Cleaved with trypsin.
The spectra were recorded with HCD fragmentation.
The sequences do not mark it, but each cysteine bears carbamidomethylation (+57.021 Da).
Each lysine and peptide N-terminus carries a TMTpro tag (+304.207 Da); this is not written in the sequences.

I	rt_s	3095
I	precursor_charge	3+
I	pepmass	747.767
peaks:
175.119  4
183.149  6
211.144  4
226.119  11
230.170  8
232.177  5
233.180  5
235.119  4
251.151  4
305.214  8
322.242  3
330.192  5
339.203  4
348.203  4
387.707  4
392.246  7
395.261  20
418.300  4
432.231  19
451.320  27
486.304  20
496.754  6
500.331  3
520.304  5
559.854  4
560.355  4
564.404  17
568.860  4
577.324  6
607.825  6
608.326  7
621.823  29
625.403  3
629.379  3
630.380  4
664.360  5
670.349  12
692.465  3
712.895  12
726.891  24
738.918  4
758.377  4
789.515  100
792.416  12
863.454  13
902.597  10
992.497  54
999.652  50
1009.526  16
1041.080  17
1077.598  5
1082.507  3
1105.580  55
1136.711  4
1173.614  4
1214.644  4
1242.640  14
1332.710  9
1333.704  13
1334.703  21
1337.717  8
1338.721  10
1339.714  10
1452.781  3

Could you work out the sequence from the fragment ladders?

From precursor m/z 747.767 and charge 3+, the neutral mass comes to 2240.279 Da.

The y-ion series, read from the C-terminus, with a start of 19.018 (water plus a proton):
y1 451.320: +432.302 = K(+304.21)
y2 564.404: +113.084 = L/I
y3 692.465: +128.061 = Q
y4 789.515: +97.050 = P
y5 902.597: +113.082 = L/I
y6 999.652: +97.055 = P
y7 1136.711: +137.059 = H
Going from the last y ion to the whole peptide (MH+): 1104.58 = unidentified residues

From a start of one proton (1.007), the b ions read from the N-terminal end:
b1 392.246: +391.239 = S with the terminal +304.21
b2 520.304: +128.058 = Q
b3 577.324: +57.020 = G
b4 664.360: +87.036 = S
b5 792.416: +128.056 = Q
b6 863.454: +71.038 = A
b7 992.497: +129.043 = E
b8 1105.580: +113.083 = L/I
b9 1242.640: +137.060 = H
b11 1452.781: +210.141 = tentatively L/I + P, order unknown

Matched to SQGSQAELHPLPQLK, 2240.277 Da calc. Note that the steps do not separate L from I.

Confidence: high
Fragment annotation: internal-PL-28 183.149, internal-PL 211.144, internal-PQ 226.119, internal-HP 235.119, internal-LH 251.151, intact tag 305.214, internal-LPQ 339.203, internal-LHP 348.203, b1 392.246, y4^2+ 395.261, y1 451.320, y6^2+ 500.331, b2 520.304, y2 564.404, y7^2+ 568.860, b3 577.324, b9^2+ 621.823, y8^2+ 625.403, b4 664.360, b10^2+ 670.349, y3 692.465, b11^2+ 726.891, y4 789.515, b5 792.416, b6 863.454, y5 902.597, b7 992.497, y6 999.652, b8 1105.580, y7 1136.711, a9 1214.644, b9 1242.640, b11 1452.781